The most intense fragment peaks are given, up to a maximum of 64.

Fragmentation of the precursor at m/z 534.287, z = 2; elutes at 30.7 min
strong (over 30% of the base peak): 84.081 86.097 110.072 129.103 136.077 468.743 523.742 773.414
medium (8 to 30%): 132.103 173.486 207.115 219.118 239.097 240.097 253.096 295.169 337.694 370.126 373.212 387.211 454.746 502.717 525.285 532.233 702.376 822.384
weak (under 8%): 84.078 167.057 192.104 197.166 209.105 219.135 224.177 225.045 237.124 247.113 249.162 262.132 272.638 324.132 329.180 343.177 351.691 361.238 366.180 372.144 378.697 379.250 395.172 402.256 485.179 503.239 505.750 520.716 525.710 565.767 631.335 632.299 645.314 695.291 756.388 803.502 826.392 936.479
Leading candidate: KLHDHAAYL (99%)
Modifications: none; Monoisotopic mass: 1066.5560 Da; Explained intensity: 57%; Backbone bonds with an ion: 6 of 8; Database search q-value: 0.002; From protein: Putative STAG3-like protein 1 (STAG3L1, P0CL83); Precursor neutral mass: 1066.559 Da
Fragment assignments: immonium Y = 136.08, immonium K-NH3 = 84.08, immonium H = 110.07, immonium L/I = 86.10, b7 = 773.41, b8²⁺ = 468.74, b7²⁺ = 387.21, y2 = 295.17, int HD = 253.10, y1 = 132.10, b6 = 702.38, p-H2O²⁺ = 525.29, y7 = 826.39, b6²⁺ = 351.69, b7-NH3²⁺ = 378.70, b3-H2O = 361.24, b8 = 936.48, int DHAA = 395.17, b3 = 379.25, int HA = 209.11, b5 = 631.34, int DHA = 324.13, b2-H2O = 224.18, b6-NH3²⁺ = 343.18, b7-NH3 = 756.39, int LHD = 366.18, int LHDH = 503.24

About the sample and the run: Taxon: Homo sapiens. Prep note: protease digestion skipped. Precursors were fragmented using HCD; instrument: Orbitrap Fusion.